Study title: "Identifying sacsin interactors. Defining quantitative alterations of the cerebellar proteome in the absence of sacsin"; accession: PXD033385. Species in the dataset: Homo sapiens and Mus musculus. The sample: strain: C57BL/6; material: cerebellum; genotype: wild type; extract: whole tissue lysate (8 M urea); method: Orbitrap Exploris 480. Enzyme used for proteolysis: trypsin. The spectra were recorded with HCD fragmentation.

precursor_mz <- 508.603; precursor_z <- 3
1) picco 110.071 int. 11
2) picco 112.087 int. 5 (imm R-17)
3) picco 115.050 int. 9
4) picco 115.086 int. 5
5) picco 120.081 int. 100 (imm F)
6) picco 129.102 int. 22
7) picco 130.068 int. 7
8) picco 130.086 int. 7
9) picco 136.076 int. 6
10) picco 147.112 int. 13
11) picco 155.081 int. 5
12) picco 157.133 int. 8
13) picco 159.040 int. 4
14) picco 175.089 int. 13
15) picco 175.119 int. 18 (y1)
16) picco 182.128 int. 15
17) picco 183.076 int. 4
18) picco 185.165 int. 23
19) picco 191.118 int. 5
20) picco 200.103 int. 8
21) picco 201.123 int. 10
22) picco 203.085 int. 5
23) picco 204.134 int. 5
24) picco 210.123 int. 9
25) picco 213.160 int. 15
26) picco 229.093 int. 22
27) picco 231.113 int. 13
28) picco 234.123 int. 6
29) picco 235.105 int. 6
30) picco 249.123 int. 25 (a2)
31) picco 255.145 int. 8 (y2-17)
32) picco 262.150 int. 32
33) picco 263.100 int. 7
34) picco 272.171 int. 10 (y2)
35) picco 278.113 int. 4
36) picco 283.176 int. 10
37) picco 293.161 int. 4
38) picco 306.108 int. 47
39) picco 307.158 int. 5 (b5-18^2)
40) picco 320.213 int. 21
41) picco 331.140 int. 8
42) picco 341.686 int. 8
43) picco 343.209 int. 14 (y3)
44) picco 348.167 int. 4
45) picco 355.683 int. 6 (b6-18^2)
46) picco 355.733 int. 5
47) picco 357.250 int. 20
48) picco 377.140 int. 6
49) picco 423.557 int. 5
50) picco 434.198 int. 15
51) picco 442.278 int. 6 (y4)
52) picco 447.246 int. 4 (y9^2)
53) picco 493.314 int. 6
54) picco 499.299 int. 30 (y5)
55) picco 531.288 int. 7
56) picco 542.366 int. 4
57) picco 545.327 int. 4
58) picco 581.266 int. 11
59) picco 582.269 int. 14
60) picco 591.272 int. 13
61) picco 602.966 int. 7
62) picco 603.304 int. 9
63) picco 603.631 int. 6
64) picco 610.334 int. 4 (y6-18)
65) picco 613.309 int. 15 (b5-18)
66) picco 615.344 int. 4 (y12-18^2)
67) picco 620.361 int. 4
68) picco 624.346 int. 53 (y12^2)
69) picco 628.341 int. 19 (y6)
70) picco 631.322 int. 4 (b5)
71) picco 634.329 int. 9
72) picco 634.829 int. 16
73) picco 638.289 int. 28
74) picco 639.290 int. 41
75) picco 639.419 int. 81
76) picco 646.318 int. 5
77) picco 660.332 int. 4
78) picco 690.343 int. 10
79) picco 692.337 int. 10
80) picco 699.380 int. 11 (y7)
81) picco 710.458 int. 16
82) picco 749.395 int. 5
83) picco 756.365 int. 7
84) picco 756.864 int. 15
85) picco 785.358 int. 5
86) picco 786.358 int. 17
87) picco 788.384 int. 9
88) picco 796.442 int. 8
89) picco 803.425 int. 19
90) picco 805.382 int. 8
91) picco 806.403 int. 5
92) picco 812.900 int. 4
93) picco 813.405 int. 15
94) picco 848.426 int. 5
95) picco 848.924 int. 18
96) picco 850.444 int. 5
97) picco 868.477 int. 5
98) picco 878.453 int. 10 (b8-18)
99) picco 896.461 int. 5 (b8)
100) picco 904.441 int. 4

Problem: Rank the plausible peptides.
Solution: EFPRTPPAEGVAPR [secure, 99%]
Likely also present: GGNFGFGDSR, charge 2, m/z 507.22; its peaks: b2 115.050, b3 229.093, y2 262.150, y4 434.198, y5 581.266, y6 638.289, y7 785.358